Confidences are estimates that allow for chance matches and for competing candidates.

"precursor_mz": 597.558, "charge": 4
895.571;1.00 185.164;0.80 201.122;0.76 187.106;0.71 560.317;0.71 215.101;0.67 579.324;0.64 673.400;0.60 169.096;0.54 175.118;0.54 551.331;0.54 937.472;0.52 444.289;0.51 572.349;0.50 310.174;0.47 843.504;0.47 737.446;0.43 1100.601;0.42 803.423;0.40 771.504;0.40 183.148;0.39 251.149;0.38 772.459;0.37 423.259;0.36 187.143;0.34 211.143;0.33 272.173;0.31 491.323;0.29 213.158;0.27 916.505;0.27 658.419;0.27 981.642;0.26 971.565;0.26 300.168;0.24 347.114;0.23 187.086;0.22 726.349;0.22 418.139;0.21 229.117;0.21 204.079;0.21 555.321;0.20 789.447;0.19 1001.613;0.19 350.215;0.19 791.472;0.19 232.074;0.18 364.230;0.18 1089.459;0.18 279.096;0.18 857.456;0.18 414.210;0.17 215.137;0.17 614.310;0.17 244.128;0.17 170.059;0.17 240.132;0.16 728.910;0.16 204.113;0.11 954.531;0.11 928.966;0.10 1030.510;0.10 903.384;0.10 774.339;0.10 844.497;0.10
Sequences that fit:
1. VDLWC(+57.02)AGEKEVEQAVIHLYK	very high
Mods: carbamidomethylation on C5 | Elemental formula: C108H167N27O32S | Calculated mass: 2386.1991 Da | Share of listed intensity explained: 31% | Cleavages seen: 12 of 19 | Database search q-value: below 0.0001 | Organism: Phaeodactylum tricornutum | Observed mass: 2386.203 Da
Identified fragments:
* 310.174 = y2
* 423.259 = y3
* 560.317 = y4
* 673.400 = y5
* 843.504 = y7
* 971.565 = y8
* 1100.601 = y9
* 728.910 = y12^2+
* 857.456 = y15^2+
* 937.472 = y16^2+
* 1030.510 = y17^2+
* 215.101 = b2
* 954.531 = y8-NH3
* 928.966 = y16-NH3^2+
* 187.106 = a2
* 350.215 = internal VIH
* 364.230 = internal IHL
* 414.210 = internal HLY
* 418.139 = internal C(+57.02)AGE

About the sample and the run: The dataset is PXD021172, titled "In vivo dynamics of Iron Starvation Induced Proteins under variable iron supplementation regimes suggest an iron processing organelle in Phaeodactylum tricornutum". In terms of species, the sample is from Phaeodactylum tricornutum. Recorded for this sample: material: cells. The protein sample was treated with trypsin for digestion. Spectrometer: Q Exactive Plus.